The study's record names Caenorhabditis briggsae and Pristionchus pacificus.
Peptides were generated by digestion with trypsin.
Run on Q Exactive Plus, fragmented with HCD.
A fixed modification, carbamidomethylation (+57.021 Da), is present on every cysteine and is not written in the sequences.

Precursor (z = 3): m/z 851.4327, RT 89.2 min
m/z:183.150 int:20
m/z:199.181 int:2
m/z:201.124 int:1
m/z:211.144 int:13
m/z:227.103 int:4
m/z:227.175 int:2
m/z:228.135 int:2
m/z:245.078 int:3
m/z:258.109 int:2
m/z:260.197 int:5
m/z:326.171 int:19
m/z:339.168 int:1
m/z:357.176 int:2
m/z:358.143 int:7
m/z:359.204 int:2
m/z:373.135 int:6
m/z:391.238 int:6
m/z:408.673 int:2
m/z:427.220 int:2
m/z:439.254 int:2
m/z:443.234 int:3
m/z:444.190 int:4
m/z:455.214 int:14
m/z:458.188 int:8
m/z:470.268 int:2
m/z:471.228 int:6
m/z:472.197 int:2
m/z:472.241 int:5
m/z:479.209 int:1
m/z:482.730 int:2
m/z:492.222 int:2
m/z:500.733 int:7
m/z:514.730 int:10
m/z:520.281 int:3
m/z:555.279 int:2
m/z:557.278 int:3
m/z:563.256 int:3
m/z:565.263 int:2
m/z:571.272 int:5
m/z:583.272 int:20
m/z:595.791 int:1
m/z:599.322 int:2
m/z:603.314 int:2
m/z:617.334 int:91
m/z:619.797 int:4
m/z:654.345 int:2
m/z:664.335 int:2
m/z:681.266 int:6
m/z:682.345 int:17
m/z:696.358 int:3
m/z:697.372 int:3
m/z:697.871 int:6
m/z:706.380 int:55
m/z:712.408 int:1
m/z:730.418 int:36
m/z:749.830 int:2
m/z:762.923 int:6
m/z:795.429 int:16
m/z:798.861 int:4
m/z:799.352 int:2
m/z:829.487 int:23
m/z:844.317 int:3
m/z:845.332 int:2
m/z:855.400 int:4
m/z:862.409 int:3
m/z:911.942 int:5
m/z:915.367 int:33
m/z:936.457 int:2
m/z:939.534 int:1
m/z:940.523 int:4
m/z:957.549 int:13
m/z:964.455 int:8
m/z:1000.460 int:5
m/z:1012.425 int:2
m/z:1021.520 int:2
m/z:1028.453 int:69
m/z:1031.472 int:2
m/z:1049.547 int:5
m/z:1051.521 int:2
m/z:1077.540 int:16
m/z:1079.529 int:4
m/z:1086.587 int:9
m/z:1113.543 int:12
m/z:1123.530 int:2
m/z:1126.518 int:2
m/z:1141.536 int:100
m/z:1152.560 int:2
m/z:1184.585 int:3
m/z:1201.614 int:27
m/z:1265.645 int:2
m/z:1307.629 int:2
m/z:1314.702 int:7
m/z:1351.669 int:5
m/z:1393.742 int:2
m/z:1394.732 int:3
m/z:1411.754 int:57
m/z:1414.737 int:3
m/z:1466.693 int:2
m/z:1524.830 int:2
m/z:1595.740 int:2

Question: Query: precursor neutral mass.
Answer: 2551.276 Da; that is (m/z − 1.00728) times 3.

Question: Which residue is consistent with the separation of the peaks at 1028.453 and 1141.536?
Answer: Delta = 113.083; match: leucine or isoleucine (L/I) (residue mass 113.084).

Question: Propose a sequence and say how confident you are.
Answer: FRDM[Oxidation]DYALLPIDEQVIPEMIK 99%

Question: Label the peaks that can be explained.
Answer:
int. LP-CO 183.150
int. LL-CO 199.181
int. LP 211.144
int. PE 227.103
int. LL 227.175
int. QV 228.135
int. DE 245.078
int. EQ 258.109
y2 260.197
int. PID 326.171
int. EQV-H2O 339.168
int. EQV 357.176
int. PEM 358.143
int. DEQ 373.135
y3 391.238
int. LPID 439.254
int. PIDE 455.214
b7++ 458.188
y8-H2O++ 470.268
int. IPEM 471.228
b8++ 514.730
y4 520.281
b9++ 571.272
int. PIDEQ 583.272
y5-H2O 599.322
y5 617.334
b10++ 619.797
b5 681.266
int. PIDEQV 682.345
y12-H2O++ 697.372
y12-NH3++ 697.871
y12++ 706.380
y6-H2O 712.408
y6 730.418
y13++ 762.923
y7 829.487
b14++ 862.409
b15++ 911.942
b7 915.367
y8-H2O 939.534
y8-NH3 940.523
y8 957.549
b8-CH4SO 964.455
a8 1000.460
b8 1028.453
b9-CH4SO 1077.540
y9 1086.587
a9 1113.543
b9-H2O 1123.530
b9 1141.536
y10-NH3 1184.585
y10 1201.614
y11 1314.702
b11 1351.669
y12-H2O 1393.742
y12-NH3 1394.732
y12 1411.754
b12 1466.693
y13 1524.830
b13 1595.740

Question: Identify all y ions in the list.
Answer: y2, y3, y4, y5, y6, y7, y8, y9, y10, y11, y12 and y13.

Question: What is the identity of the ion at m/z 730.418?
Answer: m/z 730.418 corresponds to y6, i.e. the last 6 residues (IPEMIK), charge 1+.

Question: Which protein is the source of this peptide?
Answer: Uncharacterized protein (WBGene00111438, A0A454XUG5, Pristionchus pacificus), residues 817 to 837.

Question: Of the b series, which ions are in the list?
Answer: b5, b7, b8, b9, b10, b11, b12, b13, b14 and b15.